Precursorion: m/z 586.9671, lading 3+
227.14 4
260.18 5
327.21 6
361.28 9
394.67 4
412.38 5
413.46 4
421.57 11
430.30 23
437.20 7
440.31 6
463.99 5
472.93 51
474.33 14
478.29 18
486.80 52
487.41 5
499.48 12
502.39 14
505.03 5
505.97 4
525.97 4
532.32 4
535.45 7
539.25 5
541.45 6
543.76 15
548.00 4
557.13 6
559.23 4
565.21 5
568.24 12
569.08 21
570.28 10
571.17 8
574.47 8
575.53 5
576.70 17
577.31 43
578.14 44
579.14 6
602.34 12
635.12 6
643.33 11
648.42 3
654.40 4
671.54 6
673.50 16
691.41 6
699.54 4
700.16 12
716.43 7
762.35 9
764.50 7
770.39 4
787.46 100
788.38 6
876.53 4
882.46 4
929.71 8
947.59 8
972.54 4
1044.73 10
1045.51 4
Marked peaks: 787.46 y7; 486.80 b8++; 430.30 b7++; 673.50 y6; 543.76 b9++; 474.33 y4; 499.48 y9++; 700.16 b12++; 602.34 y5; 643.33 b11++; 361.28 y3; 762.35 b6; 764.50 b13++; 788.38 y7 iso1; 972.54 b8; 770.39 y7-NH3; 648.42 b5
Sequence: YVRDNNPINAQIEGR
P(correct): 99%
Formula: C74H119N25O25
Mass error: -0.8 ppm
Cleavages seen: 9 of 14
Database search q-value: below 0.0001
Precursor neutral mass: 1757.879 Da
Order not fixed by the main ion series: Y1-N5, G14-R15

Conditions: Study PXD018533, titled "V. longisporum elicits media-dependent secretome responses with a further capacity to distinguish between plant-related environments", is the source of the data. Sample species: Verticillium longisporum. Recorded for this sample: strain: Vl43; material: culture supernatant (exoproteome); medium: simulated xylem medium; time: 4 days in test medium after 4 days pre-culture. Cleavage enzyme: trypsin. Data were collected with CID fragmentation on LTQ Orbitrap Velos. Expect fragment mass errors of up to 0.5 m/z.